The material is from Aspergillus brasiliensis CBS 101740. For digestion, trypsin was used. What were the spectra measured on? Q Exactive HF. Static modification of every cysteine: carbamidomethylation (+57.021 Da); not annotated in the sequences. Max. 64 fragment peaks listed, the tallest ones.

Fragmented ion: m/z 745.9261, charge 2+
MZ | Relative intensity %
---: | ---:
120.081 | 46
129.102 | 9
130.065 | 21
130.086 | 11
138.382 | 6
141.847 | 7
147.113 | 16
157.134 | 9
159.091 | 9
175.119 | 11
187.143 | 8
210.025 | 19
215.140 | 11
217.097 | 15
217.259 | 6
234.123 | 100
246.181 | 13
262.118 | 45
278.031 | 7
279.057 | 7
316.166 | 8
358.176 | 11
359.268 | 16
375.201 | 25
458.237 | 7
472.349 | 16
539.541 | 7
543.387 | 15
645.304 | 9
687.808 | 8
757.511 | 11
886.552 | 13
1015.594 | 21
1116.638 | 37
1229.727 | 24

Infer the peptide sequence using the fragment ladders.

Since the precursor at m/z 745.9261 has charge 2+, its neutral mass is 1489.838 Da.

y series, reading in from the C-terminus, initial value water plus a proton (19.018):
y1 147.113: +128.095 = K
y2 246.181: +99.068 = V
y3 359.268: +113.087 = L/I
y4 472.349: +113.081 = L/I
y5 543.387: +71.038 = A
y7 757.511: +214.124 = a gap that may be L/I + T (this step gives no order)
y8 886.552: +129.041 = E
y9 1015.594: +129.042 = E
y10 1116.638: +101.044 = T
y11 1229.727: +113.089 = L/I
Taking the last y ion from MH+ leaves 261.12 = a gap that may be F + N (this step gives no order)

We read the b series from the N-terminus, starting from a proton (1.007):
b2 262.118: +261.111 = a gap that may be F + N (this step gives no order)
b3 375.201: +113.083 = L/I

These steps get as far as <261.111>LTEE<214.124>ALLVK, leaving the gaps open. Any L could be I.

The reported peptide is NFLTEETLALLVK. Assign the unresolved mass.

261.111: NF, 261.111 by calculation
214.124: TL, 214.132 by calculation
The peptide's calculated mass is 1489.839 Da.

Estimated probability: 0.99
Peak labels: 147.113 [y1], 246.181 [y2], 359.268 [y3], 472.349 [y4], 543.387 [y5], 757.511 [y7], 886.552 [y8], 1015.594 [y9], 1116.638 [y10], 1229.727 [y11], 262.118 [b2], 375.201 [b3], 129.102 [y1-H2O], 130.086 [y1-NH3], 358.176 [b3-NH3], 458.237 [b4-H2O], 234.123 [a2], 187.143 [internal LT-CO], 215.140 [internal LT], 120.081 [imm F]